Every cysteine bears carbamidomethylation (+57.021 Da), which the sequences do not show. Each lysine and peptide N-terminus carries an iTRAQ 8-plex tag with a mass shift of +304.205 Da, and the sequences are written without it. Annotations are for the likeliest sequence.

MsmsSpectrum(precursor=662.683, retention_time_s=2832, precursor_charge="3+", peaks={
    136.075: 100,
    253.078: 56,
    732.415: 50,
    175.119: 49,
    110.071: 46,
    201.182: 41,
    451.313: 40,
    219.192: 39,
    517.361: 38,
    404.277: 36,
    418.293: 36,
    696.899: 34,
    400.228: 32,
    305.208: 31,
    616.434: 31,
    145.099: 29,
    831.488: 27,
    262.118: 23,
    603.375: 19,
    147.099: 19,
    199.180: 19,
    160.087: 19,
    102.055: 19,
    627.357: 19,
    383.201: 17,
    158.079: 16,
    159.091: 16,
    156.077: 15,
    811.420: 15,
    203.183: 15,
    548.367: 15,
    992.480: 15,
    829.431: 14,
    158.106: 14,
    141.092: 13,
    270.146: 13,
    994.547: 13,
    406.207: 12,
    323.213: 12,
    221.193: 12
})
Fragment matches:
y1 +R	175.12
y3 +PQ	400.23
y5 +NL	627.36
y6 +W[Oxidation]	829.43
y7 +Y	992.48
b1 +L	418.29
b3 +GQ	603.38
b4 +E	732.42
b5 +V	831.49
b6 +Y	994.55
y3-NH3	383.20
E immonium	102.06
Y immonium	136.08
W immonium	159.09
Possible peptides:
#1 LGQEVYYW[Oxidation]NLPQR	probable
Explained intensity: 39%; Bond coverage: 9 of 12; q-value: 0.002; Source protein: Putative basement membrane-specific heparan sulfate proteoglycan core protein isoform X11 (C7M84_005268, A0A3R7SUV3); Protein positions: 60-72; Species: Penaeus vannamei

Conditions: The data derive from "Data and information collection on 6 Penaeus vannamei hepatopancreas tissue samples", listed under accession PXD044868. The sample was sourced from Penaeus vannamei. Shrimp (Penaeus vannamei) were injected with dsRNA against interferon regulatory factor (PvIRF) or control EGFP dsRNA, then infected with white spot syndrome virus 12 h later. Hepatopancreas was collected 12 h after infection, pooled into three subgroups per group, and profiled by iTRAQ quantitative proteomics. Experimental condition: material: hepatopancreas; treatment: white spot syndrome virus infection; time: 12 h post infection. Peptides were produced with trypsin as the protease. Spectra from Q Exactive HF.